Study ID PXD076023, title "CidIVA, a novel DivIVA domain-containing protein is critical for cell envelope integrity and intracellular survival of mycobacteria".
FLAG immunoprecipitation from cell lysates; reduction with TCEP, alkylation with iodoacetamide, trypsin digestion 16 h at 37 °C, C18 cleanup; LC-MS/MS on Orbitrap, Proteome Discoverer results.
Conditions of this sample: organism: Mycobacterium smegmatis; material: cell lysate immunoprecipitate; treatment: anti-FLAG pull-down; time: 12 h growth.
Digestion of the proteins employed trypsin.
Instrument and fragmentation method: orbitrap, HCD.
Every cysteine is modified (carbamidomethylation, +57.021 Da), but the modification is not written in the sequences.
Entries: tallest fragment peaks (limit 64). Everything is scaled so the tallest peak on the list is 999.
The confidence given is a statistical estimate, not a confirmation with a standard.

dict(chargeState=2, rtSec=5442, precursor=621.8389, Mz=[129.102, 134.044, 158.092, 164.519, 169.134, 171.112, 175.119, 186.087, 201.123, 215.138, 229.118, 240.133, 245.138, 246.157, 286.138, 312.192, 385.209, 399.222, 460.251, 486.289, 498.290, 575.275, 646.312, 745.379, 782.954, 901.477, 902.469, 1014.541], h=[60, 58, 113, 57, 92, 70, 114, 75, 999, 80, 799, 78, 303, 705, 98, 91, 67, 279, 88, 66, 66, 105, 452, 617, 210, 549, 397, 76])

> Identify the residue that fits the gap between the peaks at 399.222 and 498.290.
The difference is 99.068, which corresponds to valine (V), residue mass 99.068.

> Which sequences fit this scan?
DLLGVVADVDAR, very strong, 99%

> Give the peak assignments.
175.119 -> y1; 246.157 -> y2; 460.251 -> y4; 575.275 -> y5; 646.312 -> y6; 745.379 -> y7; 901.477 -> y9; 1014.541 -> y10; 229.118 -> b2; 399.222 -> b4; 498.290 -> b5; 158.092 -> y1-NH3; 201.123 -> a2; 171.112 -> int. LG; 286.138 -> int. VAD; 385.209 -> int. VVAD

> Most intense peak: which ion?
The ion a2 accounts for m/z 201.123: the first 2 residues (DL), charge 1+, minus CO.

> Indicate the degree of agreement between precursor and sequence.
The mass error is +1.4 ppm, as the calculated m/z is 621.8381.

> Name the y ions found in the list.
y1, y2, y4, y5, y6, y7, y9 and y10.